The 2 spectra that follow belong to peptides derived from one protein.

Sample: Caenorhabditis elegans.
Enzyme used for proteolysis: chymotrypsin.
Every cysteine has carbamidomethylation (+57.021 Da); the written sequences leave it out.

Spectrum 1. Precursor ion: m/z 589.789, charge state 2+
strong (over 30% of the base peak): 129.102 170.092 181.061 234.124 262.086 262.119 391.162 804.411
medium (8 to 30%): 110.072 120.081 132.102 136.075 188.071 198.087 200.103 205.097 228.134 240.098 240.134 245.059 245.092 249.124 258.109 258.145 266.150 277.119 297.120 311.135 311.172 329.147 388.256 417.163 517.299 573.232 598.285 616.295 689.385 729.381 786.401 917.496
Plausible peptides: {"NM[Oxidation]IDTAEKAGL": "very strong, 99%"}
Explained peaks: 262.086 = b2, 804.411 = y8, 388.256 = y4, 917.496 = y9, 517.299 = y5, 786.401 = y8-H2O, 417.163 = internal DTAE, 689.385 = y7, 245.059 = b2-NH3, 311.172 = b3-CH4SO, 198.087 = b2-CH4SO, 573.232 = b5-H2O, 598.285 = b6-CH4SO, 132.102 = y1

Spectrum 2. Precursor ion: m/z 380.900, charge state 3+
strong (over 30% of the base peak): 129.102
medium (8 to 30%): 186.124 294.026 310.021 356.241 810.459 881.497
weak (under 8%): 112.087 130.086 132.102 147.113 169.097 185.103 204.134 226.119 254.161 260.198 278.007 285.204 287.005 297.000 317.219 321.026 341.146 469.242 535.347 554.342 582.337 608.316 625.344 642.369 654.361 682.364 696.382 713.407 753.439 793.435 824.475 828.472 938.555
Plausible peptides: {"AKRPENKGKL": "very strong, 99%"}
Explained peaks: 356.241 = b3, 881.497 = b8, 132.102 = y1, 582.337 = b5, 696.382 = b6, 317.219 = y3, 260.198 = y2, 554.342 = a5, 824.475 = b7, 112.087 = immonium R-NH3

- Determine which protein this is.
  Bifunctional L-3-cyanoalanine synthase/cysteine synthase (cysl-2, O45679).

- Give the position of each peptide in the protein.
  NMIDTAEKAGL (53-63), AKRPENKGKL (282-291).

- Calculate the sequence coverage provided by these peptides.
  Sequence coverage is 6% (21 of 337 residues).